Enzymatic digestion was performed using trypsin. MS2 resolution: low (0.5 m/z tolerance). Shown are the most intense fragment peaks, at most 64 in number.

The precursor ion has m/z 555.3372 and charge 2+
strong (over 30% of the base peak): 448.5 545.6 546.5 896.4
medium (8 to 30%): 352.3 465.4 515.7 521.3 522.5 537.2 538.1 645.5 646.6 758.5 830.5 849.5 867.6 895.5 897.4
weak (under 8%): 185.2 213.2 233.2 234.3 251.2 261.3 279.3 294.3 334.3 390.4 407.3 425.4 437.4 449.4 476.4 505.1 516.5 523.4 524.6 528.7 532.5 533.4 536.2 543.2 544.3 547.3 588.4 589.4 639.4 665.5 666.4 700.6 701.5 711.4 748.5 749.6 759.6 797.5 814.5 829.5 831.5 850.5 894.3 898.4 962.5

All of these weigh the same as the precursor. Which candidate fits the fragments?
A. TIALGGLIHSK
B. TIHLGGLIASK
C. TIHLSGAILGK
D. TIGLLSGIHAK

B fits best. Matched ions (b and y): 5 for A, 12 for B, 9 for C and 3 for D.

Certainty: 98%
Ions assigned: 334.3: b3-H2O; 352.3: b3; 437.4: a4; 448.5: y9++; 465.4: b4; 546.5: parent-H2O++; 588.4: y6; 645.5: y7; 646.6: y7 isotope; 758.5: y8; 759.6: y8 isotope; 895.5: y9